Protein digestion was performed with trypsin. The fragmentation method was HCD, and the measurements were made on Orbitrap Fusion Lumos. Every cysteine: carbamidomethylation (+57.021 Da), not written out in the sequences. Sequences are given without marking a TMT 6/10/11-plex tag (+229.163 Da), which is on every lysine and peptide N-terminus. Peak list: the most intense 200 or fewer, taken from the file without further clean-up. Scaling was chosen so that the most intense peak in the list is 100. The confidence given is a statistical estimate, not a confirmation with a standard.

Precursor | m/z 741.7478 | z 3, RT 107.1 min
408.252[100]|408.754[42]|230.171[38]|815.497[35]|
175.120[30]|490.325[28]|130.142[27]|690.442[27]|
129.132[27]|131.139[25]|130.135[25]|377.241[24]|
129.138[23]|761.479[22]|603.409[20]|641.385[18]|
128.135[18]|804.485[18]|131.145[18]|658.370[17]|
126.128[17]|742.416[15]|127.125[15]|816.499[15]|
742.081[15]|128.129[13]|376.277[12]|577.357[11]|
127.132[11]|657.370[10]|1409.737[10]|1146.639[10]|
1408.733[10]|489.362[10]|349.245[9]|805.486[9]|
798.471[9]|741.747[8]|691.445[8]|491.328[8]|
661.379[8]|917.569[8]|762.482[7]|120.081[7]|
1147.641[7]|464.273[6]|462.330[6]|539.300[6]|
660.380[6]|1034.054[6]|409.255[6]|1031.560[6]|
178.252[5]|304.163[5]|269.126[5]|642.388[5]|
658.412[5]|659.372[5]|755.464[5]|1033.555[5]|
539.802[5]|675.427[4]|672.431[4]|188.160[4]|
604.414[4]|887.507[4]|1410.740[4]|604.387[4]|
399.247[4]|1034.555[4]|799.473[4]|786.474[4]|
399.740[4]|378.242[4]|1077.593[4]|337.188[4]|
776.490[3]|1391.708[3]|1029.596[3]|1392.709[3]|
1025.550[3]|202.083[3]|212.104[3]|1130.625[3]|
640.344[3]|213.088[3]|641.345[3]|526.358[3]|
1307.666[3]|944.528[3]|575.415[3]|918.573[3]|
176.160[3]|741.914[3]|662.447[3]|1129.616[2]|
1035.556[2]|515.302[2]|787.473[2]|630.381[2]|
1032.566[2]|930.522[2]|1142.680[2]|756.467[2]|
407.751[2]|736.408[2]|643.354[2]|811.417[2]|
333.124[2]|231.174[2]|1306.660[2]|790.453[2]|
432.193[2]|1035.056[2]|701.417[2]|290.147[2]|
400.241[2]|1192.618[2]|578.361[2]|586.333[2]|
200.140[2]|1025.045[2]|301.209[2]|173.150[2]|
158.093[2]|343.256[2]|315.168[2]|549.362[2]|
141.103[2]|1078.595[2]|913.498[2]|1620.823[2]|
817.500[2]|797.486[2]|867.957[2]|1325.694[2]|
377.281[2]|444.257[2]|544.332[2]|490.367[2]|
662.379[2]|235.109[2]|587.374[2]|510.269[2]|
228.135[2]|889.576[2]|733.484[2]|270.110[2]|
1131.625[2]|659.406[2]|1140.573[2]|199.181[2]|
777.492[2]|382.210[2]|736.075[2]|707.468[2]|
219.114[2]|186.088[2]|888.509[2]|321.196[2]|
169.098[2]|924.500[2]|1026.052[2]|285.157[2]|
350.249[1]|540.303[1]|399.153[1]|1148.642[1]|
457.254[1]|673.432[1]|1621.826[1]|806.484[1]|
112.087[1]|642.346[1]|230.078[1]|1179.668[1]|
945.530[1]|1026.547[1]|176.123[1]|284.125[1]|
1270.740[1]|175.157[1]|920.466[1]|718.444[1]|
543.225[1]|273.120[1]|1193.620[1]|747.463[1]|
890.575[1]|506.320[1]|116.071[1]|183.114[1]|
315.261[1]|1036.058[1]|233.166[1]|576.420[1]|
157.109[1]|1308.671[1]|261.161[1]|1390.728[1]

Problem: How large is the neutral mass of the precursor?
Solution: It comes to 2222.222 Da, via (m/z − 1.00728) × 3.

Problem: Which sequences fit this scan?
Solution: FLLSNLNDFDPAKDR (near certain, 99%)

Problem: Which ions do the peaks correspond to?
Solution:
- y1, 175.120
- y2, 290.147
- y4, 718.444
- y5, 815.497
- y5²⁺, 408.252
- y6, 930.522
- y7, 1077.593
- y7²⁺, 539.300
- y8, 1192.618
- y9, 1306.660
- y12, 1620.823
- b1, 377.241
- b2, 490.325
- b3, 603.409
- b4, 690.442
- b5, 804.485
- b6, 917.569
- b8, 1146.639
- b10, 1408.733
- y1-H2O, 157.109
- y1-NH3, 158.093
- y2-NH3, 273.120
- y3-NH3, 630.381
- y4-NH3, 701.417
- y5-H2O, 797.486
- y5-NH3, 798.471
- y5-H2O²⁺, 399.247
- y5-NH3²⁺, 399.740
- y6-NH3, 913.498
- y6-NH3²⁺, 457.254
- b4-H2O, 672.431
- b5-H2O, 786.474
- b8-NH3, 1129.616
- b10-H2O, 1390.728
- b10-NH3, 1391.708
- a1, 349.245
- a2, 462.330
- a3, 575.415
- a4, 662.447
- a5, 776.490
- a6, 889.576
- p-NH3³⁺, 736.075
- p³⁺, 741.747
- internal PA-CO, 141.103
- internal PA, 169.098
- internal NL-CO, 200.140
- internal SN, 202.083
- internal DP, 213.088
- internal NL, 228.135
- internal ND, 230.078
- internal DPA, 284.125
- internal LSN, 315.168
- internal PAK, 526.358
- internal AKD, 544.332
- internal DPAK, 641.385
- Imm-R-NH3, 112.087
- Imm-F, 120.081
- tag ion, 230.171
- reporter, 126.128
- reporter, 127.125
- reporter, 127.132
- reporter, 128.129
- reporter, 128.135
- reporter, 129.132
- reporter, 129.138
- reporter, 130.135
- reporter, 130.142
- reporter, 131.139
- reporter, 131.145
- y1 iso1, 176.123
- tag ion iso1, 231.174
- a1 iso1, 350.249
- b1 iso1, 378.242
- y5-NH3²⁺ iso1, 400.241
- y5²⁺ iso1, 408.754
- y5²⁺ iso2, 409.255
- b2 iso1, 491.328
- y7²⁺ iso1, 539.802
- y7²⁺ iso2, 540.303
- a3 iso1, 576.420
- b3 iso1, 604.414
- internal DPAK iso1, 642.388
- b4-H2O iso1, 673.432
- b4 iso1, 691.445
- p-NH3³⁺ iso1, 736.408
- p³⁺ iso1, 742.081
- p³⁺ iso2, 742.416
- a5 iso1, 777.492
- b5-H2O iso1, 787.473
- y5-NH3 iso1, 799.473
- b5 iso1, 805.486
- b5 iso2, 806.484
- y5 iso1, 816.499
- y5 iso2, 817.500
- a6 iso1, 890.575
- b6 iso1, 918.573
- y7 iso1, 1078.595
- b8-NH3 iso1, 1130.625
- b8-NH3 iso2, 1131.625
- b8 iso1, 1147.641
- b8 iso2, 1148.642
- y8 iso1, 1193.620
- y9 iso1, 1307.666
- y9 iso2, 1308.671
- b10-NH3 iso1, 1392.709
- b10 iso1, 1409.737
- b10 iso2, 1410.740
- y12 iso1, 1621.826

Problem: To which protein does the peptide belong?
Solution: Isoleucine--tRNA ligase (ileS, B8FT35), residues 653 to 667.

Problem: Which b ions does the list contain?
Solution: b1, b2, b3, b4, b5, b6, b8 and b10.

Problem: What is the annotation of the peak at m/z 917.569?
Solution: The peak at m/z 917.569 is the ion b6, which here means the first 6 residues (FLLSNL), charge 1+.

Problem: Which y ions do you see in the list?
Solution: y1, y2, y4, y5, y6, y7, y8, y9 and y12.